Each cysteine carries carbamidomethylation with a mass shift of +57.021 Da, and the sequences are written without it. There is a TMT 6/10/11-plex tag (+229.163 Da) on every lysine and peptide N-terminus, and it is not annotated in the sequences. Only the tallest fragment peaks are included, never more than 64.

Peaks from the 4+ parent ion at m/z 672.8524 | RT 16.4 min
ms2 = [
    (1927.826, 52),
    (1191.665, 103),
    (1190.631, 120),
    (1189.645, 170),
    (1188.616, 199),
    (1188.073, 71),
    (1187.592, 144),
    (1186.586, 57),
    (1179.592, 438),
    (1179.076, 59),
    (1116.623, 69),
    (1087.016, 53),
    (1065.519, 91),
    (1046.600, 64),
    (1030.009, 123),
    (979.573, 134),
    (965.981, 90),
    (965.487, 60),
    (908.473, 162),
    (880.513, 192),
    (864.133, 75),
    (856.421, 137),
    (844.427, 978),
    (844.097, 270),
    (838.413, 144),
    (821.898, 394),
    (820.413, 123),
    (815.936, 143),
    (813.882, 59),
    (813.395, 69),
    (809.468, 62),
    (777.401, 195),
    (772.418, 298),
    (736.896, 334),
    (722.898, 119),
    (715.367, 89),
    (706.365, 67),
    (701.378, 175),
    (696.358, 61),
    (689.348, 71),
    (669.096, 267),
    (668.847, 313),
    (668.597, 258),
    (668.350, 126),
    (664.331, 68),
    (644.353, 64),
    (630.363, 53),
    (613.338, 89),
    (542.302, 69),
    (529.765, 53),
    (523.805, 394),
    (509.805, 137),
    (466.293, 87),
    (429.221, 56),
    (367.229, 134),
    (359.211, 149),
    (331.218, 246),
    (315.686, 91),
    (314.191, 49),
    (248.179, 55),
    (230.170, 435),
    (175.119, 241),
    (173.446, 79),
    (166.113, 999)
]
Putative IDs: {"EWGSKPGSGGAASGQNEAIDRR": 0.99}
PTMs: only the fixed ones | Elemental formula: C107[13C]8H184N34[15N]2O38 | Calculated monoisotopic mass: 2687.3781 Da | Intensity explained: 65% | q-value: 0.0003
Interpreted peaks: [(166.113, "y2++"), (175.119, "y1"), (230.170, "whole tag"), (314.191, "y2-NH3"), (315.686, "y5++"), (331.218, "y2"), (359.211, "b1"), (429.221, "y3-NH3"), (523.805, "b5++"), (529.765, "y9++"), (542.302, "y4-NH3"), (613.338, "y5-NH3"), (630.363, "y5"), (644.353, "b8++"), (664.331, "y13-NH3++"), (668.350, "p-H2O++++"), (668.597, "p-NH3++++"), (668.847, "p-NH3++++ isotope"), (669.096, "p-NH3++++ 2nd isotope"), (689.348, "b4"), (696.358, "y19+++"), (701.378, "b10++"), (715.367, "y20+++"), (736.896, "b11++"), (772.418, "b12++"), (777.401, "y21+++"), (813.395, "y17-NH3++"), (815.936, "b13++"), (821.898, "y17++"), (856.421, "y7-NH3"), (908.473, "b15++"), (965.487, "b16++"), (965.981, "b16++ isotope"), (1030.009, "b17++"), (1046.600, "b5"), (1065.519, "b18++"), (1179.592, "b20++")]

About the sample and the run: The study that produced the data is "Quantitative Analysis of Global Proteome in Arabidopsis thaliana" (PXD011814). Biological source: Arabidopsis thaliana. Sample conditions: material: seedling. Protein digestion was performed with trypsin. Measured on Q Exactive (HCD).